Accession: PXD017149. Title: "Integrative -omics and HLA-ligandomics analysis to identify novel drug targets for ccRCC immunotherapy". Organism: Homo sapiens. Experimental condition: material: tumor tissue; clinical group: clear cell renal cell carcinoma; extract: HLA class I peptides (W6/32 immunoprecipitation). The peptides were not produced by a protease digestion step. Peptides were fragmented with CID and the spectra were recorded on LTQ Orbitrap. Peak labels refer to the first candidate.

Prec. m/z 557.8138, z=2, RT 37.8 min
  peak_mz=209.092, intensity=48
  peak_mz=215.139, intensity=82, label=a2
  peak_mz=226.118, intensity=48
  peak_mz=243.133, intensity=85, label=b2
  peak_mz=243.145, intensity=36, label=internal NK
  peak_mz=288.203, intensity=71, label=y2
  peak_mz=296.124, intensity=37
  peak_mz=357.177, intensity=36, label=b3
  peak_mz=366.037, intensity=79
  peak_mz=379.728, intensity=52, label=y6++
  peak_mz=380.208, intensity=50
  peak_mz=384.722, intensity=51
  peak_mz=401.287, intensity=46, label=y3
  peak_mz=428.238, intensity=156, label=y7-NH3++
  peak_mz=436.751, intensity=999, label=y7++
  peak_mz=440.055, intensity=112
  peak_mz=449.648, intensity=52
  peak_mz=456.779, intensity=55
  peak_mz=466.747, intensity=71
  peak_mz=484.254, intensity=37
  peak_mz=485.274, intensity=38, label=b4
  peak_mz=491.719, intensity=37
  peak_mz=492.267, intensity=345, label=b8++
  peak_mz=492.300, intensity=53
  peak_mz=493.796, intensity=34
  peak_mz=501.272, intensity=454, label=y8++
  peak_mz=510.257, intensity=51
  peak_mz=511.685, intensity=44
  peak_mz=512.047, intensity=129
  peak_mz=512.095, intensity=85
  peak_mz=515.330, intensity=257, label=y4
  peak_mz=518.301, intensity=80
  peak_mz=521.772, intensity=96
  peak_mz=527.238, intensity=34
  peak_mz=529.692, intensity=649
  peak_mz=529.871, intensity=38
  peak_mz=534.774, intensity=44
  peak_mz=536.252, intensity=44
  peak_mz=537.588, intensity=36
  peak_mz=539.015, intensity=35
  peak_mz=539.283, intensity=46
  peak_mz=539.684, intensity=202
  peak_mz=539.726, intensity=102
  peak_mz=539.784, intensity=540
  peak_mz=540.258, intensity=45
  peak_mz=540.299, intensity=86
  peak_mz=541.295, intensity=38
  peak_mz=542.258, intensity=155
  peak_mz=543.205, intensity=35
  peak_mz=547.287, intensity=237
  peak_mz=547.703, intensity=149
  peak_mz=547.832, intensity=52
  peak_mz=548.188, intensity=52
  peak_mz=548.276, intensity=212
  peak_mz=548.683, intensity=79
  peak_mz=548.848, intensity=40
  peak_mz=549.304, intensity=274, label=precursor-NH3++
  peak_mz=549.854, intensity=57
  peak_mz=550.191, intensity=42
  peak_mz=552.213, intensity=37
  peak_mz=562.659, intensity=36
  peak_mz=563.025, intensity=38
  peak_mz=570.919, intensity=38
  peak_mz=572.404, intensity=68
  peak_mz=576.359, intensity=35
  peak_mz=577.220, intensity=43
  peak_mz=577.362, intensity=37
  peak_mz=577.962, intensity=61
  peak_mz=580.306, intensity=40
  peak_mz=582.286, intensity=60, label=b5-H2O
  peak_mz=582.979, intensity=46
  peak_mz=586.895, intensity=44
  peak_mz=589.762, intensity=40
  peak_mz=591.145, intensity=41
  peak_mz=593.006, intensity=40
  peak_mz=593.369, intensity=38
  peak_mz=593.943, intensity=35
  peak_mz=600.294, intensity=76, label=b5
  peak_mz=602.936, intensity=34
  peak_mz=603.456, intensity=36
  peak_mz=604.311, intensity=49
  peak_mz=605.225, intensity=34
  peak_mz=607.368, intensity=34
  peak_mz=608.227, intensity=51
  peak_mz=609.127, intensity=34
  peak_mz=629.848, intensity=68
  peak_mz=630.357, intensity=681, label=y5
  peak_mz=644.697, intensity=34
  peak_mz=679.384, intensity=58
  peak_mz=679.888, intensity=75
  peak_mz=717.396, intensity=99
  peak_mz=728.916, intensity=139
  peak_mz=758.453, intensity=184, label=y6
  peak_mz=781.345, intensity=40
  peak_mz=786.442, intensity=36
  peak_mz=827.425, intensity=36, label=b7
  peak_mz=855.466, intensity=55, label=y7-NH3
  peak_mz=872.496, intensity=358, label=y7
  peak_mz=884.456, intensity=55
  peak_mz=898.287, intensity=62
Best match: LENKDNIRL, confident
Modifications: none; Formula: C47H83N15O16; Calculated monoisotopic mass: 1113.6142 Da; Explained intensity: 42%; From protein: Ubiquitin-like-conjugating enzyme ATG3 (ATG3, Q9NT62); Protein positions: 128-136; Residues whose order the peaks leave open: none